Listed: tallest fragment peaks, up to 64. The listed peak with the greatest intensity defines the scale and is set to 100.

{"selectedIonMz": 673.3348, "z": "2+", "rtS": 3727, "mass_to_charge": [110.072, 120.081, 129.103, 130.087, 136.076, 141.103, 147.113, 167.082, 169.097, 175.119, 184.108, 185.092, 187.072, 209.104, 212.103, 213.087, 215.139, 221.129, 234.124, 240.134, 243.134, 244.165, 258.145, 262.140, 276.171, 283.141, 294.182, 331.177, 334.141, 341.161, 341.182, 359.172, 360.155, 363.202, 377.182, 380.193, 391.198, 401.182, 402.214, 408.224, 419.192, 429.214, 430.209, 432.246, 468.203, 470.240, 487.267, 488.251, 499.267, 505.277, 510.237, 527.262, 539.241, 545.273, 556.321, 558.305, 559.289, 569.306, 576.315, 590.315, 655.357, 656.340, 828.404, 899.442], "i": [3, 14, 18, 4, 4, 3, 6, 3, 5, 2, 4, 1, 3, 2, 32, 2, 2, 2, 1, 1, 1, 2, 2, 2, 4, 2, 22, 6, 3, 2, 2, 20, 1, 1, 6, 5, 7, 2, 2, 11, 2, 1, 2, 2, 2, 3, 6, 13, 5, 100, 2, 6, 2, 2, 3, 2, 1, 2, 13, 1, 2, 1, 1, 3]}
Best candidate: EGFLAMQHAVDK (90%)
PTMs: none
Theoretical neutral mass: 1344.6496 Da
Error: +4.0 ppm
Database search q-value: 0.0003
Protein match: Phospholipid-transporting ATPase ABCA3 (Abca3, Q8R420)
Measured neutral mass: 1344.655 Da
Stretches of unproven order: E1-G2, M6-Q7, A9-V10
Peak annotations: 110.072 is immonium H; 120.081 is immonium F; 129.103 is y1-H2O; 130.087 is y1-NH3; 147.113 is y1; 187.072 is b2; 262.140 is y2; 334.141 is b3; 429.214 is b4-H2O; 432.246 is y4; 569.306 is y5; 828.404 is y7; 899.442 is y8

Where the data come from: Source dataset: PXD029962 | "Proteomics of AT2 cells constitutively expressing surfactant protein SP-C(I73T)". Sample origin: Mus musculus. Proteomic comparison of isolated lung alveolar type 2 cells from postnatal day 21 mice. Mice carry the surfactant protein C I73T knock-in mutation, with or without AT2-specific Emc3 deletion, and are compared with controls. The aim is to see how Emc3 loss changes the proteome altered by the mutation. Sample conditions: strain: C57BL/6J; material: isolated lung alveolar type 2 cells; genotype: Sftpc I73T knock-in (I73T/CreERT). Digestion protease: trypsin. Spectra were acquired by HCD fragmentation; the instrument was Q Exactive HF.